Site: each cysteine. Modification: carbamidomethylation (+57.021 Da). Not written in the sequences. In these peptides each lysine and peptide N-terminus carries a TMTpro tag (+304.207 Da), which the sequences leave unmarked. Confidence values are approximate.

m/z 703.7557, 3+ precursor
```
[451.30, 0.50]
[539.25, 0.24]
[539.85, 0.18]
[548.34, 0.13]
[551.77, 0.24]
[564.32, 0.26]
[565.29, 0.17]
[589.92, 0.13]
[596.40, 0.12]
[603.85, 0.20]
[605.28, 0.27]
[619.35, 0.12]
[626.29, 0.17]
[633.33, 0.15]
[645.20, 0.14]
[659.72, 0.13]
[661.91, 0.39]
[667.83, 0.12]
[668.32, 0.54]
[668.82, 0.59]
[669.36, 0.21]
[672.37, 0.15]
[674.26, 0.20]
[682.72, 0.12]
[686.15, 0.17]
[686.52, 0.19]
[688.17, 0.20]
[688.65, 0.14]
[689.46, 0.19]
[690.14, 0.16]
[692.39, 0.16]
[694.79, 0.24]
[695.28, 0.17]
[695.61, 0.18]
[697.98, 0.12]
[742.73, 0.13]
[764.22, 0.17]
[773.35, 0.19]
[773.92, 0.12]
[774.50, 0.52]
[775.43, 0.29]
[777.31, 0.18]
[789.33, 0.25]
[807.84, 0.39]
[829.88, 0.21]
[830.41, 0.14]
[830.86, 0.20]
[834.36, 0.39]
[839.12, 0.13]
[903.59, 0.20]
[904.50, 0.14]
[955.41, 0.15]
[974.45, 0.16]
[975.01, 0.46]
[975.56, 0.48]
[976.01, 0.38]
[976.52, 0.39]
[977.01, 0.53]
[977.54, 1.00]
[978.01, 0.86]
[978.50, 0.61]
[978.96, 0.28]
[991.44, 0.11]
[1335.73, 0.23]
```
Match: QIFLRDEEPLLK [high]
Calculated monoisotopic mass: 2108.2491 Da | Bonds covered: 6 of 11 | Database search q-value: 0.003 | Source protein: GRB2-related adapter protein (GRAP, Q13588) | Organism: Homo sapiens | Measured neutral mass: 2108.245 Da
Peak identities:
y1	451.30
b6++	539.25
y2	564.32
b7++	603.85
b8++	668.82
parent-H2O+++	697.98
b10++ or y10-H2O++	773.35
y4	774.50
y4 13C	775.43
b11++ or y11-H2O++	829.88
y11++	839.12
y5	903.59
y5 13C	904.50
b8	1335.73

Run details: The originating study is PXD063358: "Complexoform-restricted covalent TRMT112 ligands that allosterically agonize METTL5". The specimen is from Homo sapiens. Sample details: strain: Ramos; material: cells; extract: streptavidin enrichment of probe-labelled proteins (protein-directed ABPP); method: TMT multiplex, MS3, Orbitrap; multiplexed conditions: DMSO or competitors FWG-1A, FWG-1B, FWG-2A, FWG-2B (50 µM, 3 h) followed by alkyne probes FWG-3A, FWG-3B, FWG-4A, FWG-4B (10 µM, 1 h); fraction: 08. Digestion enzyme: trypsin. Fragmentation by CID. The fragment scans are low resolution (about ±0.5 m/z).